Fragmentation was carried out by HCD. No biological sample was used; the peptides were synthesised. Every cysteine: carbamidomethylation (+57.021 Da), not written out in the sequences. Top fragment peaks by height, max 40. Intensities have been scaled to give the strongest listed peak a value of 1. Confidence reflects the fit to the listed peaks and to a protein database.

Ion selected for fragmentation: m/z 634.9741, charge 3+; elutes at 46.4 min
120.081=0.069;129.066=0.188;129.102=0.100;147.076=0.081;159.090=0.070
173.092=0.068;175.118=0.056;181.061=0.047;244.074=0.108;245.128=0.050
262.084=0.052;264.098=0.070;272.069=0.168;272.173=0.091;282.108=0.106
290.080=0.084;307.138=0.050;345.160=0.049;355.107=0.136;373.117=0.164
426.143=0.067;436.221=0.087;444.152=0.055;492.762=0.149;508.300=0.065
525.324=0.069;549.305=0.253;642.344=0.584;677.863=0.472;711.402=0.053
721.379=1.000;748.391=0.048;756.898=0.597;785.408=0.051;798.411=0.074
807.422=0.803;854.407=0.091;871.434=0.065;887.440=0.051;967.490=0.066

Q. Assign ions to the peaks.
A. [(175.118, "y1"), (272.173, "y2"), (525.324, "y4"), (711.402, "y5"), (871.434, "y6"), (436.221, "y6++"), (492.762, "y7++"), (549.305, "y8++"), (642.344, "y9++"), (677.863, "y10++"), (721.379, "y11++"), (756.898, "y12++"), (807.422, "y13++"), (887.440, "y14++"), (290.080, "b2"), (508.300, "y4-NH3"), (854.407, "y6-NH3"), (967.490, "y7-NH3"), (748.391, "y12-NH3++"), (798.411, "y13-H2O++"), (272.069, "b2-H2O"), (373.117, "b3-H2O"), (444.152, "b4-H2O"), (262.084, "a2"), (173.092, "int. TA"), (159.090, "immonium W")]

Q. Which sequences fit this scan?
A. ECTASAWLICWPRPR
Chance of being right: 0.99

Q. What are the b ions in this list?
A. b2.

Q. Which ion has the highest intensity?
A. The peak at m/z 721.379 is y11++: the last 11 residues (SAWLICWPRPR), charge 2+.